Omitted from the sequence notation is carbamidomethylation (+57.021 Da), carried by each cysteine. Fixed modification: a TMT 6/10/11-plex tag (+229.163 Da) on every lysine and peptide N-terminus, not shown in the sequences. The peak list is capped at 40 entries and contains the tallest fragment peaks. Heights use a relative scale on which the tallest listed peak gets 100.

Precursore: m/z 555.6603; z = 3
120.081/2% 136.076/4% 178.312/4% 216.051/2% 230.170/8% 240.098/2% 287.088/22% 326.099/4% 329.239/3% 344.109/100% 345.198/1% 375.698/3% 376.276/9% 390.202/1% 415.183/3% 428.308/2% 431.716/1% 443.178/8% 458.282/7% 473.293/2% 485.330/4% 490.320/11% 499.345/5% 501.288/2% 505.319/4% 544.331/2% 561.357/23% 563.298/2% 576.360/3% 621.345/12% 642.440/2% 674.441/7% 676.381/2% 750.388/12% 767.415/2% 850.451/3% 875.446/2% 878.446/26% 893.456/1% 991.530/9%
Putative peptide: DLYEQLIANK
Match confidence: 99%
Elemental formula: C70[13C]8H127N15[15N]2O22 | Calculated mass: 1663.9551 Da | Precursor mass error: +2.4 ppm | Matched intensity: 42% | Protein: Phosphoribulokinase, chloroplastic (At1g32060, P25697) | Protein positions: 377-386 | Organism: Arabidopsis thaliana | Precursor neutral mass: 1663.959 Da
Ion assignments: 376.28 is y1, 490.32 is y2, 561.36 is y3, 674.44 is y4, 345.20 is b1, 458.28 is b2, 621.35 is b3, 750.39 is b4, 878.45 is b5, 991.53 is b6, 473.29 is y2-NH3, 544.33 is y3-NH3, 850.45 is a5, 136.08 is immonium Y, 230.17 is whole tag

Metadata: The sample under study is from Arabidopsis thaliana. Recorded for this sample: strain: Col-4; material: seedlings; genotype: wild type; medium: half-strength Murashige and Skoog, 1% sucrose, agar; fraction: 5. Proteolytic enzyme: trypsin. Instrument = Orbitrap Fusion Lumos; fragmentation = HCD.